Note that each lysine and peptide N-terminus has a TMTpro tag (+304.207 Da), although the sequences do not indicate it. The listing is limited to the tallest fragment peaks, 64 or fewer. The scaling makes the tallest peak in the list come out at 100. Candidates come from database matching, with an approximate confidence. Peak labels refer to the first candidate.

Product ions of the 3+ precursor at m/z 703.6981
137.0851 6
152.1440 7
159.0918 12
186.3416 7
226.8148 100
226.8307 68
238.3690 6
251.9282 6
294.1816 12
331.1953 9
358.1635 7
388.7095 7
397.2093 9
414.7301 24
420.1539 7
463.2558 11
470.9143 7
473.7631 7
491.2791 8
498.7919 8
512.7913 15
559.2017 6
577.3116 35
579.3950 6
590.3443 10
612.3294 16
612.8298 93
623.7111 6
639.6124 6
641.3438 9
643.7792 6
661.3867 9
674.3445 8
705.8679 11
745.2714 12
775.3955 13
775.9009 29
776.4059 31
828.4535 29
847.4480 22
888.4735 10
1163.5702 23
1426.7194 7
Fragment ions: y5 674.3445; y6 +T 775.3955; y7 +L 888.4735; y10 +SGM 1163.5702; b2 +GE 491.2791; b3 +V 590.3443; b4 +A 661.3867; b5 +D 776.4059; b6 +A 847.4480
First choice: GEVADAVSGMLTELQER (very strong)
Explained intensity: 18%
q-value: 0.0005
Neutral mass: 2108.072 Da
Residues whose order the peaks leave open: G1-E2, S8-M10, E13-R17

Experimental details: Proteins were digested with trypsin. The data come from Orbitrap Fusion Lumos.